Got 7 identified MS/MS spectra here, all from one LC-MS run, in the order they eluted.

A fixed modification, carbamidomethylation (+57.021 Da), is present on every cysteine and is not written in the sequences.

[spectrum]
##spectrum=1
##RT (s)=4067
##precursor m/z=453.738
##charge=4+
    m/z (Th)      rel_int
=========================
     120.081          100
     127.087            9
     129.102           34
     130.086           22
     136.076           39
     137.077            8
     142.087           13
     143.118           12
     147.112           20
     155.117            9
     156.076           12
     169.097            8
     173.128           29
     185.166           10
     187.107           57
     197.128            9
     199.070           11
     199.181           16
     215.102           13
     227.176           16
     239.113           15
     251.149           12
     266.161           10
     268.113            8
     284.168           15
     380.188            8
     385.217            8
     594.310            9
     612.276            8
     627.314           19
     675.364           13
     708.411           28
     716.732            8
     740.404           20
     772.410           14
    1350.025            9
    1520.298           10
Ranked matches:
* YIHESLESIINQTHK, probability 90%
Modifications: none
Formula: C80H126N22O26
Cleavages seen: 5 of 14
Taxon: Proteus mirabilis
Observed mass: 1810.923 Da
Fragment assignments: 129.102 is y1-H2O, 130.086 is y1-NH3, 136.076 is imm Y, 137.077 is imm Y iso1, 147.112 is y1, 266.161 is y2-H2O, 284.168 is y2, 380.188 is int. IHE, 385.217 is y3, 612.276 is b5-H2O, 627.314 is y5, 740.404 is y6

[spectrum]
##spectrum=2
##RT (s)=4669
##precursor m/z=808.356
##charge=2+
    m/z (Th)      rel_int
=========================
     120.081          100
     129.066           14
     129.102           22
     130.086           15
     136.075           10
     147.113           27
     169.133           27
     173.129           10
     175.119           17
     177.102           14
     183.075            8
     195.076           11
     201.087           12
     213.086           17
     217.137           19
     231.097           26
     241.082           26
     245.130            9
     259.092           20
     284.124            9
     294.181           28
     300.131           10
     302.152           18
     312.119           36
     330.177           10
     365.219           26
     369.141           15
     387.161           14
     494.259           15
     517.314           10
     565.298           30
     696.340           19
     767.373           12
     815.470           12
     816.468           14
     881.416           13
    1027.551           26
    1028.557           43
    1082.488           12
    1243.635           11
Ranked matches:
* EEAGFSNNAMAEAFK, probability 99%
Modifications: none
Formula: C69H102N18O25S
Cleavages seen: 10 of 14
Taxon: Proteus mirabilis
Observed mass: 1614.697 Da
Fragment assignments: 120.081 is imm F, 129.066 is int. AG, 129.102 is y1-H2O, 130.086 is y1-NH3, 147.113 is y1, 183.075 is int. EA-H2O, 201.087 is int. EA, 231.097 is a2, 241.082 is b2-H2O, 259.092 is b2, 294.181 is y2, 300.131 is int. NNA, 312.119 is b3-H2O, 365.219 is y3, 369.141 is b4-H2O, 387.161 is int. SNNA, 494.259 is y4, 565.298 is y5, 696.340 is y6, 767.373 is y7, 881.416 is y8, 1082.488 is y10

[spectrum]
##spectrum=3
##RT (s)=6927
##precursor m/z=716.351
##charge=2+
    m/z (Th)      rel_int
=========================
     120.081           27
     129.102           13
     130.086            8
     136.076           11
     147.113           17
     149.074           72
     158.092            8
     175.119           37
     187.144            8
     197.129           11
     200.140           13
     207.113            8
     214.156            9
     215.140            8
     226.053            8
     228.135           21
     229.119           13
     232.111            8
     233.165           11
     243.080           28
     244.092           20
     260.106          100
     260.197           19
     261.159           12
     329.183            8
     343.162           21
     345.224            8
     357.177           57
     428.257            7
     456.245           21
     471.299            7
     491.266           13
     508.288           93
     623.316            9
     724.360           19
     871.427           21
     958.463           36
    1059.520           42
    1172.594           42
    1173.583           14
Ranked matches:
* MQLTSFTDYGLR, probability 99%
Modifications: none
Formula: C63H98N16O20S
Cleavages seen: 9 of 11
Taxon: Proteus mirabilis
Observed mass: 1430.687 Da
Fragment assignments: 120.081 is imm F, 136.076 is imm Y, 158.092 is y1-NH3, 175.119 is y1, 187.144 is int. LT-CO, 197.129 is int. LT-H2O, 215.140 is int. LT, 232.111 is a2, 243.080 is b2-NH3, 260.106 is b2, 345.224 is y3, 491.266 is y4-NH3, 508.288 is y4, 623.316 is y5, 724.360 is y6, 871.427 is y7, 958.463 is y8, 1059.520 is y9, 1172.594 is y10

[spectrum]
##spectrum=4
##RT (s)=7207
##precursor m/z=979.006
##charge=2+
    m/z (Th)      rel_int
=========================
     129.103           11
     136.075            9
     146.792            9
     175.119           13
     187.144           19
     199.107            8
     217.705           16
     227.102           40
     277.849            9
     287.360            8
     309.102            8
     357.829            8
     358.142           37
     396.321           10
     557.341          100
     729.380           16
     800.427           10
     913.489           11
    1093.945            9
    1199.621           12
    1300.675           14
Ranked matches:
* LSPEMVTANTLAGDPITAR, probability 90%
Modifications: none
Formula: C83H141N23O29S
Cleavages seen: 6 of 18
Taxon: Proteus mirabilis
Observed mass: 1955.997 Da
Fragment assignments: 175.119 is y1, 199.107 is int. PE-CO, 227.102 is int. PE, 358.142 is int. PEM, 557.341 is y5, 729.380 is y7, 800.427 is y8, 1199.621 is y12, 1300.675 is y13

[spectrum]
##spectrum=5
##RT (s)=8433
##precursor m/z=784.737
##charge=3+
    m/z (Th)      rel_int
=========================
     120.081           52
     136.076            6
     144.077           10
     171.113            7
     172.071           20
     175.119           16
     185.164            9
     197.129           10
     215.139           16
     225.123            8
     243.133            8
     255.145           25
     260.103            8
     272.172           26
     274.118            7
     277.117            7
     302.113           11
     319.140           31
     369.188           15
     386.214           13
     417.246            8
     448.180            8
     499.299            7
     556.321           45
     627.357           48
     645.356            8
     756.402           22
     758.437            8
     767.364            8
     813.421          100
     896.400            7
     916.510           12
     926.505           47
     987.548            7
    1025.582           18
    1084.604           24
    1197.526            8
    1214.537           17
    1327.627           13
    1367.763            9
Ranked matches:
* NGFELDATHGTAIVLGEAGINPR, probability 99%
Modifications: none
Formula: C102H162N30O34
Cleavages seen: 15 of 22
Taxon: Proteus mirabilis
Observed mass: 2351.189 Da
Fragment assignments: 120.081 is imm F, 144.077 is a2, 171.113 is int. LG, 172.071 is b2, 175.119 is y1, 215.139 is int. EL-CO, 225.123 is int. EL-H2O, 243.133 is int. EL, 255.145 is y2-NH3, 272.172 is y2, 277.117 is int. FE, 302.113 is b3-NH3, 319.140 is b3, 369.188 is y3-NH3, 386.214 is y3, 448.180 is b4, 499.299 is y4, 556.321 is y5, 627.357 is y6, 756.402 is y7, 813.421 is y8, 926.505 is y9, 1025.582 is y10, 1197.526 is b12-NH3, 1214.537 is b12, 1327.627 is b13, 1367.763 is y14

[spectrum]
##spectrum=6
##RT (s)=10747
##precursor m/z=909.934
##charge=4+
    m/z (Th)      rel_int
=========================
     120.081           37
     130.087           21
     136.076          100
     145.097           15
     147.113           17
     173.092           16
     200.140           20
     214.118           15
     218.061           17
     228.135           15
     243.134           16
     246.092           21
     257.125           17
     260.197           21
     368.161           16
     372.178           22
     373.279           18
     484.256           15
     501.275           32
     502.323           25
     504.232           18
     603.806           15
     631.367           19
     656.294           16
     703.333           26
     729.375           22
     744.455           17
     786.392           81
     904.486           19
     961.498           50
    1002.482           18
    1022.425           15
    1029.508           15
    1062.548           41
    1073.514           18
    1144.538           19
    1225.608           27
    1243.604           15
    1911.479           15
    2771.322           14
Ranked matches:
* TAGHHQAGFDFDEQQLMTAVNLYTGCLEELLK, probability 90%
Modifications: only the fixed ones
Formula: C159H242N42O52S2
Cleavages seen: 14 of 31
Taxon: Proteus mirabilis
Observed mass: 3635.707 Da
Fragment assignments: 120.081 is imm F, 130.087 is y1-NH3, 136.076 is imm Y, 145.097 is a2, 147.113 is y1, 173.092 is b2, 200.140 is int. NL-CO, 214.118 is int. VN, 218.061 is int. GC, 228.135 is int. NL, 243.134 is int. LE, 257.125 is int. QQ, 260.197 is y2, 372.178 is int. LEE, 373.279 is y3, 502.323 is y4, 504.232 is b5, 631.367 is y5, 703.333 is b7, 744.455 is y6, 904.486 is y7, 961.498 is y8, 1022.425 is b10, 1062.548 is y9, 1225.608 is y10
Probable co-eluting peptide: NMITGAAQMDGAILVVAATDGPMPQTR (3+), giving 246.092 is b2, 501.275 is y4, 729.375 is y6, 786.392 is y7, 1144.538 is y11, 1243.604 is y12

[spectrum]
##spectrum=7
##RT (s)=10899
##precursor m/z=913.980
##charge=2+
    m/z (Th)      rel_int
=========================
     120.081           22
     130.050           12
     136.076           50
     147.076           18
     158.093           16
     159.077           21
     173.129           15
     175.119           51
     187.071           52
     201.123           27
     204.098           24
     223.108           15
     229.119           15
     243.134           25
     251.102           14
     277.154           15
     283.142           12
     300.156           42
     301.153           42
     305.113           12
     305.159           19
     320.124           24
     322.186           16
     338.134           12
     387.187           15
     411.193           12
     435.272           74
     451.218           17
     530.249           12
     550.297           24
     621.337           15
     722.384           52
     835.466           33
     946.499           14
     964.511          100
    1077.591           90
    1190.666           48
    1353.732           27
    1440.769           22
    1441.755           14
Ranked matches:
* GELSSYLIEITADIFR, probability 99%
Modifications: none
Formula: C83H131N19O27
Cleavages seen: 14 of 15
Taxon: Proteus mirabilis
Observed mass: 1825.945 Da
Fragment assignments: 120.081 is imm F, 136.076 is imm Y, 158.093 is y1-NH3, 159.077 is a2, 173.129 is int. LS-CO, 175.119 is y1, 187.071 is b2, 201.123 is int. LS, 223.108 is int. SY-CO, 229.119 is int. DI, 243.134 is int. EL, 251.102 is int. SY, 277.154 is int. YL, 300.156 is b3, 305.159 is y2-NH3, 320.124 is int. SSY-H2O, 322.186 is y2, 338.134 is int. SSY, 387.187 is b4, 435.272 is y3, 451.218 is int. LSSY, 550.297 is y4, 621.337 is y5, 722.384 is y6, 835.466 is y7, 946.499 is y8-H2O, 964.511 is y8, 1077.591 is y9, 1190.666 is y10, 1353.732 is y11, 1440.769 is y12

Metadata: The study covers Candida albicans and Proteus mirabilis HI4320. Sample details: strain: HI4320; medium: KBM cell culture medium; treatment: none (unconditioned medium); time: 5 h. For digestion, trypsin was used. Spectra were acquired on Q Exactive HF.